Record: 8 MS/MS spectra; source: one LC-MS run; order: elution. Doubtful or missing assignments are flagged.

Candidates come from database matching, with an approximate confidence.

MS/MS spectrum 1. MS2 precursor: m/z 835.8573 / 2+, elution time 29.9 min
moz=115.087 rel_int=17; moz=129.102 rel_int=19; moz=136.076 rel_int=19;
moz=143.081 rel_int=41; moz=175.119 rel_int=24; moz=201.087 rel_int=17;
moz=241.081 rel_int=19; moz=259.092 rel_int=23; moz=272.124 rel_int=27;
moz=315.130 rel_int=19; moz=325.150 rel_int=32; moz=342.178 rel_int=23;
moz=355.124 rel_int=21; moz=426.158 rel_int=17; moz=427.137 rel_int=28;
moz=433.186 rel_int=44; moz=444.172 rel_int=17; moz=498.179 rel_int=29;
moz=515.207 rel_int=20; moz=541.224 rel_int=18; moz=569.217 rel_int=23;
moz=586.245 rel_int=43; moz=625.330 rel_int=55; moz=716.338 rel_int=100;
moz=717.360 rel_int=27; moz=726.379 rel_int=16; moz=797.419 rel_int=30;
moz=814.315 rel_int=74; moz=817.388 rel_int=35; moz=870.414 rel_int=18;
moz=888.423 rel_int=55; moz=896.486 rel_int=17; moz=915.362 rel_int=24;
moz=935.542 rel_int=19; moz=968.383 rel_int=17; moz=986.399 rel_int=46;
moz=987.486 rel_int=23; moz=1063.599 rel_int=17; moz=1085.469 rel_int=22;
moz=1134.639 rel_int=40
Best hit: AAEENAVATPSVC(cam)S(ph)GK (0.95)
Chemical formula: C64H108N19O29PS | Bond coverage: 7 of 15 | Source protein: Calcium binding tyrosine phosphorylation regulated (CABYR, A0AC11CQT3) | Location: 217-232 | Order not fixed by the main ion series: E4-N5, P10-K16
Interpreted peaks: y7 814.32 | y8 915.36 | y9 986.40 | y10 1085.47 | b2 143.08 | b3 272.12 | b5 515.21 | b6 586.25 | y1-18 129.10 | y4-98 433.19 | y7-98 716.34 | y8-98 817.39 | y9-98 888.42 | y9-18 968.38 | y10-98 987.49 | b5-17 498.18 | b6-17 569.22 | a2 115.09 | internal AE 201.09 | internal EE-18 241.08 | internal EE 259.09 | internal ENA 315.13 | internal AEEN 444.17

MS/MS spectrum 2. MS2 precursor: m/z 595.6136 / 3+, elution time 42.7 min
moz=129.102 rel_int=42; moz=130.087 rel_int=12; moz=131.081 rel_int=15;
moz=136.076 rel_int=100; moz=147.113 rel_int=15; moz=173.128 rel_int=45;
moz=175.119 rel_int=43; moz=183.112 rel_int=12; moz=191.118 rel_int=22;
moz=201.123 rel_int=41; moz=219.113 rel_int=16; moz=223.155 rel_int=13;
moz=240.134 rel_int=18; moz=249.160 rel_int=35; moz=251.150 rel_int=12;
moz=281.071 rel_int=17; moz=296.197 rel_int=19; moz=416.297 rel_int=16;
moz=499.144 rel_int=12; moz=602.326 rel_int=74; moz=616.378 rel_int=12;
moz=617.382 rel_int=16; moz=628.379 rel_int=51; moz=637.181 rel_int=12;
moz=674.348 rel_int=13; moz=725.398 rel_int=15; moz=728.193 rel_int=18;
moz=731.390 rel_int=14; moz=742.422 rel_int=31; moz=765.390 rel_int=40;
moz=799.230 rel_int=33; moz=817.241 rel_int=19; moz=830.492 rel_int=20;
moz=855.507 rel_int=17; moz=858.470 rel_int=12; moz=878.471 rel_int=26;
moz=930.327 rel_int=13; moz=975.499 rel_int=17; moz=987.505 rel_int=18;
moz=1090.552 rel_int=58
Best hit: C(pyrocam)HMSC(cam)SALLNPDLKR (0.75)
Interpreted peaks: y1 175.12 | y3 416.30 | y5 628.38 | y6 742.42 | y7 855.51 | b2 281.07 | b4 499.14 | b7 817.24 | b8 930.33 | y6-17 725.40 | b6-18 728.19 | b7-18 799.23

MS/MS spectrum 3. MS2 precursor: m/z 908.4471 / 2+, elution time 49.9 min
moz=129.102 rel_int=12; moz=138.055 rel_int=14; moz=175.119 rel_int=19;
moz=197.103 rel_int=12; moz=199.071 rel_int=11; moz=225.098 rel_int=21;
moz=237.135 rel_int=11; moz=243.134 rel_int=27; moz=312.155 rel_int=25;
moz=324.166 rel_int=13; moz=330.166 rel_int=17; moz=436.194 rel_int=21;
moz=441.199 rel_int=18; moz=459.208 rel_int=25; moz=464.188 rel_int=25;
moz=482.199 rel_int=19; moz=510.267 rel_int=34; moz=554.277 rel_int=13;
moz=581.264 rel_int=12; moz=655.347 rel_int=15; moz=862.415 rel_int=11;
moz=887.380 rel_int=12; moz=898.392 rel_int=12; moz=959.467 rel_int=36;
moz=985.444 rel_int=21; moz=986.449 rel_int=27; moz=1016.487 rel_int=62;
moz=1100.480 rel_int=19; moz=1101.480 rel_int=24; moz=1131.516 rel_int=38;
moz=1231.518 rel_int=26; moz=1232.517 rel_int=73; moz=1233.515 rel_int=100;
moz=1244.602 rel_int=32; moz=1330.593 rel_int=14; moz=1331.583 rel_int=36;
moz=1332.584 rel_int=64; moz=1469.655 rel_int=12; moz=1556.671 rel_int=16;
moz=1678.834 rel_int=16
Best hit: ESLEIIDGPPESS(fo)SSLK (0.20); or ESLEIIDGPPES(fo)SSSLK (0.20); or ESLEIIDGPPESSS(fo)SLK (0.20); or ESLEIIDGPPESSSS(fo)LK (0.20)
Source protein: CUB domain-containing protein (JEQ12_011725, A0A836CSK9) | Location: 197-213
Interpreted peaks under the best match: y8 862.42 | y9 959.47 | y10 1016.49 | y11 1131.52 | y12 1244.60 | b3 330.17 | b4 459.21 | b14 1469.66 | y1-18 129.10 | b2-18 199.07 | b3-18 312.16 | b4-18 441.20 | b5-18 554.28

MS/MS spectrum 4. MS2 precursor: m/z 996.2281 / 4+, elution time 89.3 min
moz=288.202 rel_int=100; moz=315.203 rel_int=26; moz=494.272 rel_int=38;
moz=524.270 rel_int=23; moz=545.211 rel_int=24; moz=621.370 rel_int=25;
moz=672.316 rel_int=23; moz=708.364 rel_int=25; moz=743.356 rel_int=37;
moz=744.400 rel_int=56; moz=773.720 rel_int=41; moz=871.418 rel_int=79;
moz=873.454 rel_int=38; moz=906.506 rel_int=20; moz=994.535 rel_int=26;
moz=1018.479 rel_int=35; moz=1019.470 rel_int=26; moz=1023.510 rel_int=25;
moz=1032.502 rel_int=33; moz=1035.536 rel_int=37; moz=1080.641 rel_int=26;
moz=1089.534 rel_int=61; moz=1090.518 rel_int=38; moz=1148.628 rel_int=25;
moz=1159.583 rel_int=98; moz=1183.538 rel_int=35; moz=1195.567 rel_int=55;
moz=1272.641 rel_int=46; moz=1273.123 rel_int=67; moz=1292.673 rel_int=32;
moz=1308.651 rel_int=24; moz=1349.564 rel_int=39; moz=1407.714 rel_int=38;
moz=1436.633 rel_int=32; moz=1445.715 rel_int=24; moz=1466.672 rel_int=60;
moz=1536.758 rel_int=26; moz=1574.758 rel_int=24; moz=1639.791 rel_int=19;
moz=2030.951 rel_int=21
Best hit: KEIDDAAQFAMTDPEPPLEELGHHIYSSNPPFDIR selected as M+2 (0.90)
Chemical formula: C177H263N45O58S | Bond coverage: 14 of 34 | Source protein: Pyruvate dehydrogenase E1 component subunit alpha (JEQ12_017274, A0A836A3Q5) | Location: 342-376 | Order not fixed by the main ion series: K1-A6, M11-D13, P14-E15, P16-L21, G22-H23, S27-N29, P30-D33, I34-R35
Interpreted peaks: y2 288.20 | y6 744.40 | y9 1032.50 | y10 1195.57 | y11 1308.65 | y12 1445.72 | y14 1639.79 | y20^2 1159.58 | y22^2 1272.64 | b6 672.32 | b7 743.36 | b8 871.42 | b9 1018.48 | b10 1089.53 | b13 1436.63

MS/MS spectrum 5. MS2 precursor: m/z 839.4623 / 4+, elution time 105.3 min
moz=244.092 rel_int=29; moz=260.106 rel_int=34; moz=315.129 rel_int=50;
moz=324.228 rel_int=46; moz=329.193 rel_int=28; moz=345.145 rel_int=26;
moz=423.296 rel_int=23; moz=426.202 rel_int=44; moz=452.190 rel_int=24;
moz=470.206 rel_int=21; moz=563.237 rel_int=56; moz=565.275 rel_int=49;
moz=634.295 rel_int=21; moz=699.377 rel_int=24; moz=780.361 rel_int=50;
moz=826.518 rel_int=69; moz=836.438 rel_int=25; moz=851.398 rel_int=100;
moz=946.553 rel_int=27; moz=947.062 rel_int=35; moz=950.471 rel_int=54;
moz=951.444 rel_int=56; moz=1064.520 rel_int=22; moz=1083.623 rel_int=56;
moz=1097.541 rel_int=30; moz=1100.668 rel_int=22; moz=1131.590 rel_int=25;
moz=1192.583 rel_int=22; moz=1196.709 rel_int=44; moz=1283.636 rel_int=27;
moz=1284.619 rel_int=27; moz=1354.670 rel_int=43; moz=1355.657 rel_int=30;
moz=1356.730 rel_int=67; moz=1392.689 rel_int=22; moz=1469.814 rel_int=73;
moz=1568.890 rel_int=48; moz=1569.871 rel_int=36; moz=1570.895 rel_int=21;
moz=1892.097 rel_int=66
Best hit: HNAELSQAVVDAGAVPLLVLC(cam)IQEPEIALKR selected as M+1 (0.90)
Chemical formula: C148H249N41O45S | Bond coverage: 12 of 30 | Order not fixed by the main ion series: H1-E4, S6-Q7, V10-V15, P16-L18, Q23-E24, P25-R31
Interpreted peaks: y7 826.52 | y9 1083.62 | y10 1196.71 | y11 1356.73 | y12 1469.81 | y13 1568.89 | y16 1892.10 | y16^2 946.55 | b4 452.19 | b5 565.28 | b7 780.36 | b8 851.40 | b8^2 426.20 | b9 950.47 | b6-18 634.30 | internal DAG 244.09 | internal NAE 315.13 | internal PLL 324.23 | internal VPLL 423.30 | y16^2 M+1 947.06

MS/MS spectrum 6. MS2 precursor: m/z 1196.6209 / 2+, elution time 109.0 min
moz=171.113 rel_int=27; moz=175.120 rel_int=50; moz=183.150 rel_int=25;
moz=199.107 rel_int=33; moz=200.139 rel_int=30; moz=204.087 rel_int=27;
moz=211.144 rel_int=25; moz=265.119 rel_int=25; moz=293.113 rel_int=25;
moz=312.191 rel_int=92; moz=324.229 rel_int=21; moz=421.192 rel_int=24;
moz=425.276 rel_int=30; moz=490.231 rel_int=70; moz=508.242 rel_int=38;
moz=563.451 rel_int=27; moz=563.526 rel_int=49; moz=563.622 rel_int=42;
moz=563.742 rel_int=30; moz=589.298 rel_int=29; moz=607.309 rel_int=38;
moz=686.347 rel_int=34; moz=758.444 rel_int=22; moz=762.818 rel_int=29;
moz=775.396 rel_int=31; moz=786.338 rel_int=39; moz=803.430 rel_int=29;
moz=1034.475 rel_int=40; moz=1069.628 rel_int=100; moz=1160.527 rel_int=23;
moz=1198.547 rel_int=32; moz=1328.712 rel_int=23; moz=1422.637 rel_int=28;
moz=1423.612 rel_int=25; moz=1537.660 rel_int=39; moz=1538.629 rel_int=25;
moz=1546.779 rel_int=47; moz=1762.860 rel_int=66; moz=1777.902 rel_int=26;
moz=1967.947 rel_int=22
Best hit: TPLIC(cam)FLSMGSDPTIQIDALAK selected as M+1 (0.90)
Chemical formula: C106H175N25O33S2 | Bond coverage: 7 of 21 | Order not fixed by the main ion series: T1-P2, C5-L7, S8-M9, G10-D12, P13-I15, Q16-K22
Interpreted peaks: y7 758.44 | y10 1069.63 | y13 1328.71 | y15 1546.78 | b2 199.11 | b3 312.19 | b4 425.28 | y2-18 200.14 | a2 171.11 | internal PLI 324.23 | internal IC(cam)F 421.19

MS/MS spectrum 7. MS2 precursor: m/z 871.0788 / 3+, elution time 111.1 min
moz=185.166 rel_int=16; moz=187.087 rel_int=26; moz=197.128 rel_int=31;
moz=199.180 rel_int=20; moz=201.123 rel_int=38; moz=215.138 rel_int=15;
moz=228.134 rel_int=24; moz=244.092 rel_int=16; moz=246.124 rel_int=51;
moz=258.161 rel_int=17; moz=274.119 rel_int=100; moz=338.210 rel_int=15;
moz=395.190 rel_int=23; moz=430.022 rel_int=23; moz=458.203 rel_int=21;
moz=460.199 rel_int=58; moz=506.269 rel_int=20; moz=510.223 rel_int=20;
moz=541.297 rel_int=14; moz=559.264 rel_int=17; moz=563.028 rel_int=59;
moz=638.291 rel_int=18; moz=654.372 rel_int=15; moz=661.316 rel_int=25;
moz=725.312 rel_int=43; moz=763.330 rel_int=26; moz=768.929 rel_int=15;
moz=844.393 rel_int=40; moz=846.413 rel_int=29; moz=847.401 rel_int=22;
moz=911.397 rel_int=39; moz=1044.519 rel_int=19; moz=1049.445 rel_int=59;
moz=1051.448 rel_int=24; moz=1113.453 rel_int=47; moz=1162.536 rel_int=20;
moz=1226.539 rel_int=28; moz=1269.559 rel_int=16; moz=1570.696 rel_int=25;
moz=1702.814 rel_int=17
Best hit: SWWVGDIPVSGSLLSDWSQDTM(ox)K selected as M+1 (0.99)
Chemical formula: C117H172N28O38S | Bond coverage: 12 of 22 | Order not fixed by the main ion series: S1-W2, G5-I7, P8-V9, S10-L13, S15-D16, T21-K23
Interpreted peaks: y3 395.19 | y4 510.22 | y5 638.29 | y6 725.31 | y7 911.40 | y9 1113.45 | y10 1226.54 | y14 1570.70 | b2 274.12 | b3 460.20 | b4 559.26 | b7 844.39 | y7-64 847.40 | y10-64 1162.54 | y11-18^2 661.32 | a2 246.12 | internal PV 197.13 | internal SL 201.12 | internal QD 244.09 | internal WVGD 458.20 | internal PVSGSL 541.30

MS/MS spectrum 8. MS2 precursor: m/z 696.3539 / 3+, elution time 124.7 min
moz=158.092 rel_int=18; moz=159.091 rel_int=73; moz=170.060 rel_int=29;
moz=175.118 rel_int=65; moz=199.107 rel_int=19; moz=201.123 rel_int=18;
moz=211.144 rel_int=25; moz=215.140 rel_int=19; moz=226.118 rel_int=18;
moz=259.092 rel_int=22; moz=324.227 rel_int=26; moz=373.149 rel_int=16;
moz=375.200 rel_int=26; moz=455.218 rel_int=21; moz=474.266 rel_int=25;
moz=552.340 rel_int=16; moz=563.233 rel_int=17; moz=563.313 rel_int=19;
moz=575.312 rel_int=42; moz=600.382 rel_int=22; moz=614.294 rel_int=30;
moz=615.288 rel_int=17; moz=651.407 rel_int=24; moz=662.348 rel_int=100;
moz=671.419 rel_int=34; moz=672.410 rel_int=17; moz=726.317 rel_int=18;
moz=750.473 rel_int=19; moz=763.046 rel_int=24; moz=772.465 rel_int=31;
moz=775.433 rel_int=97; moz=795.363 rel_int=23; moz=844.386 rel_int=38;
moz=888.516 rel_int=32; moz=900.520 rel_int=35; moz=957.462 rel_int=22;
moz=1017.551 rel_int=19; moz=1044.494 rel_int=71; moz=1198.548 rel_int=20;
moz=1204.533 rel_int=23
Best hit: WDAPQQTLEEIISTVAER selected as M+1 (0.99)
Chemical formula: C91H144N24O32 | Bond coverage: 10 of 17 | Order not fixed by the main ion series: W1-A3, P4-Q6, T7-E9, A16-E17
Interpreted peaks: y1 175.12 | y3 375.20 | y4 474.27 | y5 575.31 | y6 662.35 | y7 775.43 | y8 888.52 | y9 1017.55 | b3 373.15 | b6 726.32 | b10 1198.55 | y1-17 158.09 | internal IS 201.12 | internal TL 215.14 | internal PQ 226.12 | internal EE 259.09 | immonium W 159.09

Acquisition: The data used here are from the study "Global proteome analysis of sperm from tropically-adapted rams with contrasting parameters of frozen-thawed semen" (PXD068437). Source species: Ovis aries. Label-free shotgun proteomics of sperm from tropically adapted hair rams classified as high or low semen freezability based on the loss of post-thaw motility. Each ram contributed two pooled sperm samples, from odd- and even-numbered collection days, each run in technical duplicate. The aim was to find proteins linked to sperm cryotolerance. Sample details: strain: hair sheep. Digestion: trypsin. Measured on Q Exactive Plus.